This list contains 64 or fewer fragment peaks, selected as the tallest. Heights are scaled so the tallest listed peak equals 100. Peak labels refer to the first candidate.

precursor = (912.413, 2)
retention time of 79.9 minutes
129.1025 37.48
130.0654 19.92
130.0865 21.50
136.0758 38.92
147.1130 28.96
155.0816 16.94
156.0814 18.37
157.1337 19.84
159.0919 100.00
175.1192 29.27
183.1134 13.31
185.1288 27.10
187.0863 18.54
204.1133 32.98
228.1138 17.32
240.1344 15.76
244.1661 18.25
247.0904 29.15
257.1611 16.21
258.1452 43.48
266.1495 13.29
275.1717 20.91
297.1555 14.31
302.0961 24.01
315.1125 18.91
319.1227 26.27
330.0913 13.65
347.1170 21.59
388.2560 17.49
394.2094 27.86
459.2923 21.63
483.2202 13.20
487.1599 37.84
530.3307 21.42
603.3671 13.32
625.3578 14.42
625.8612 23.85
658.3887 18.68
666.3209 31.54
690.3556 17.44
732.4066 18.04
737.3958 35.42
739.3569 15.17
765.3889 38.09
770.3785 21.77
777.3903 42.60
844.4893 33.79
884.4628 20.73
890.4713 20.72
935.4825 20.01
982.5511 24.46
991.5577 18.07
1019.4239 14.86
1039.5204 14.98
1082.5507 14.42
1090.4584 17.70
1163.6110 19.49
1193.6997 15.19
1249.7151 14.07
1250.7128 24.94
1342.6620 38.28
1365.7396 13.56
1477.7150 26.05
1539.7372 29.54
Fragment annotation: 129.1025 (y1-18), 130.0865 (y1-17), 147.1130 (y1), 159.0919 (immonium W), 257.1611 (y2-18), 258.1452 (y2-17), 275.1717 (y2), 315.1125 (internal C(+57.02)PG), 319.1227 (a2), 347.1170 (b2), 388.2560 (y3), 459.2923 (y4), 487.1599 (internal PGC(+57.02)GD), 530.3307 (y5), 658.3887 (y6), 739.3569 (y14^2), 844.4893 (y8), 991.5577 (y9), 1163.6110 (y11), 1477.7150 (y14)
Best hit: WC(+57.02)PGC(+57.02)GDFSVQAAIQK
Confidence: 99%
Could also be: n/a
Chemical formula: C79H118N22O24S2
Theoretical neutral mass: 1822.8131 Da
Matched intensity: 37%
Bond coverage: 10 of 15
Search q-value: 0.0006
Cleavage: one end was not made by the enzyme
Order not fixed by the main ion series: W1-C2, P3-C5, G6-D7, S9-V10

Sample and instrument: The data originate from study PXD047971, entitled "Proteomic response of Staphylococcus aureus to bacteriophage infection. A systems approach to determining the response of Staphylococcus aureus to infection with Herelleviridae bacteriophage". Source organism: Staphylococcus aureus. Conditions of this sample: strain: SA191REV (sequence type 239); material: cells; medium: LB. Proteins were proteolysed with trypsin. The instrument used was Q Exactive HF.